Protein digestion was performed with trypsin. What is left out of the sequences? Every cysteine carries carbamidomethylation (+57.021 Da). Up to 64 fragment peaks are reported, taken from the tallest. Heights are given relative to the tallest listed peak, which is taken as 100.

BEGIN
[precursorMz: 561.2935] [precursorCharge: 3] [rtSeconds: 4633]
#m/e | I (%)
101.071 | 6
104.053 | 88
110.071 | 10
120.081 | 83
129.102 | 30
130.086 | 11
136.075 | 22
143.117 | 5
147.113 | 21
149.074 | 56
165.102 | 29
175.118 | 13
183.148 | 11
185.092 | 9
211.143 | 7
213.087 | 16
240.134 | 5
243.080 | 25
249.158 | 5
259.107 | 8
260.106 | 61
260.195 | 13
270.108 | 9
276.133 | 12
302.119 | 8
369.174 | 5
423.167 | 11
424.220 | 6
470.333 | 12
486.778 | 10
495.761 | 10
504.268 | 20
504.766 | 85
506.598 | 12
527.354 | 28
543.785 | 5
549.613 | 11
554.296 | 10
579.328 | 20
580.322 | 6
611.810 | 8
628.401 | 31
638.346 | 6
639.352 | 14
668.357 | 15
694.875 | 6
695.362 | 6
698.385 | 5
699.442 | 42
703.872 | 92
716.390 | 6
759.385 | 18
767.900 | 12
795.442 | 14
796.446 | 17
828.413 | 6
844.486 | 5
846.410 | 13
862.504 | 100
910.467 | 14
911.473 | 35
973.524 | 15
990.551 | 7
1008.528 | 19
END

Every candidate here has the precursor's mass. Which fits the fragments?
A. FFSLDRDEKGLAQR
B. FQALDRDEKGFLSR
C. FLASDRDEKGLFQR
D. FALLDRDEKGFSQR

(B)
Match counts for b and y ions: 2 for A, 9 for B, 2 for C and 2 for D.

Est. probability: 99%
Ion assignments: y1 at 175.118 | y5 at 579.328 | y9++ at 554.296 | y10++ at 611.810 | y11++ at 668.357 | y12++ at 703.872 | y13++ at 767.900 | b2 at 276.133 | b7 at 846.410 | y12-H2O++ at 694.875 | y12-NH3++ at 695.362 | y13-NH3++ at 759.385 | b2-NH3 at 259.107 | imm(Q) at 101.071 | imm(F) at 120.081